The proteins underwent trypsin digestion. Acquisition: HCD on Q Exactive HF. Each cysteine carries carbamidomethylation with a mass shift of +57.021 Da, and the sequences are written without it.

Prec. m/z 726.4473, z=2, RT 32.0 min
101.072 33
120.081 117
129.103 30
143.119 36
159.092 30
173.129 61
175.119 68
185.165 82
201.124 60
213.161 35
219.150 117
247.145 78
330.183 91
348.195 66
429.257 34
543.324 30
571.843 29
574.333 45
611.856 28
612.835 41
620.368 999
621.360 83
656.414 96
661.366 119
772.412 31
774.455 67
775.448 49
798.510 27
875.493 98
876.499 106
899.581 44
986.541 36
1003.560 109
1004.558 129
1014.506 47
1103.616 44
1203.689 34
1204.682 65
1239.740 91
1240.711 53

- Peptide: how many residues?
  Number of residues: 13.

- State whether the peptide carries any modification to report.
  Yes. The peptide carries the following: methylation on K7.

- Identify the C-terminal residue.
  R, arginine.

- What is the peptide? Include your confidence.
  LVPGWTK(me)PITIGR
Reliability: 0.85

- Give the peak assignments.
  159.092: Imm-W
175.119: y1
185.165: a2
213.161: b2
429.257: y4-NH3
543.324: y9++
571.843: y10++
611.856: y11-NH3++
620.368: y11++
656.414: y6
798.510: y7
876.499: b8-NH3
899.581: y8
1239.740: y11

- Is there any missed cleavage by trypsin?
  Zero.